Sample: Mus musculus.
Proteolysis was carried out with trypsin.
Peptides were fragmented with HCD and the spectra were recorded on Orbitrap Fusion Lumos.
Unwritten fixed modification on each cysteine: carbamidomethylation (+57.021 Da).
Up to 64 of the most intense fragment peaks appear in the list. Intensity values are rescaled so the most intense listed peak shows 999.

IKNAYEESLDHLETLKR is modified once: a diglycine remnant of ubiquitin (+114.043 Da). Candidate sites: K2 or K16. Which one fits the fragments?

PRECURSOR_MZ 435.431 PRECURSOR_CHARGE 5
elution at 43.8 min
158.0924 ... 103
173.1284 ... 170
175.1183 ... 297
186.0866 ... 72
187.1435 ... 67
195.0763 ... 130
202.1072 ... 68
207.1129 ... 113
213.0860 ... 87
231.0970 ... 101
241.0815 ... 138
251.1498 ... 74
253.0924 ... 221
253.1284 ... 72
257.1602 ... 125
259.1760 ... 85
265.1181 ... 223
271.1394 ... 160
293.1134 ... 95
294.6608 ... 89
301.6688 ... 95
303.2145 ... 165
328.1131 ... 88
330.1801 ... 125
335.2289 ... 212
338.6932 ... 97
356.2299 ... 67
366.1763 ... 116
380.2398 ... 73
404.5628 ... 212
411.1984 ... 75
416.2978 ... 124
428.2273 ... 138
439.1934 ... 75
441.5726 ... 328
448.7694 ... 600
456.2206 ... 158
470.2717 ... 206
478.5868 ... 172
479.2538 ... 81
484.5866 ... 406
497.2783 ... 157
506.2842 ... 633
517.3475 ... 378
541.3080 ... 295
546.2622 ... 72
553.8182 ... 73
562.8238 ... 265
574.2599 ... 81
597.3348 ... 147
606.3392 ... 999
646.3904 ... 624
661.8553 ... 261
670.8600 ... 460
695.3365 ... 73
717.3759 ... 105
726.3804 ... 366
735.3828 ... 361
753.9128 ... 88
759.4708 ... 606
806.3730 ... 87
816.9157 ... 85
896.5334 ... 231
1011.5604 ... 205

Modified at K2: IK(+114.04)NAYEESLDHLETLKR. There is a fit between y8^2+ at 506.2842, y10^2+ at 606.3392 and y5 at 646.3904 and K2, and none between y8^2+ at 506.2842, y10^2+ at 606.3392 and y5 at 646.3904 and K16.

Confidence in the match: 0.99
Peak assignments: {"y1 +R": 175.1183, "y2 +K": 303.2145, "y3 +L": 416.2978, "y4 +T": 517.3475, "y4^2+": 259.1760, "y5 +E": 646.3904, "y6 +L": 759.4708, "y6^2+": 380.2398, "y7 +H": 896.5334, "y7^2+": 448.7694, "y8 +D": 1011.5604, "y8^2+": 506.2842, "y9^2+ +L": 562.8238, "y10^2+ +S": 606.3392, "y10^3+": 404.5628, "y11^2+ +E": 670.8600, "y12^2+ +E": 735.3828, "y13^2+ +Y": 816.9157, "b2 +IK(+114.04)": 356.2299, "b3 +N": 470.2717, "b4 +A": 541.3080, "y1-NH3": 158.0924, "y8-H2O^2+": 497.2783, "y9-H2O^2+": 553.8182, "y10-H2O^2+": 597.3348, "y11-H2O^2+": 661.8553, "y12-H2O^2+": 726.3804, "int. NA": 186.0866, "int. ET-H2O": 213.0860, "int. ET": 231.0970, "int. HL": 251.1498, "int. DH": 253.0924, "int. YE-CO": 265.1181, "int. YE": 293.1134, "int. LDH": 366.1763, "int. K(+114.04)NA": 428.2273}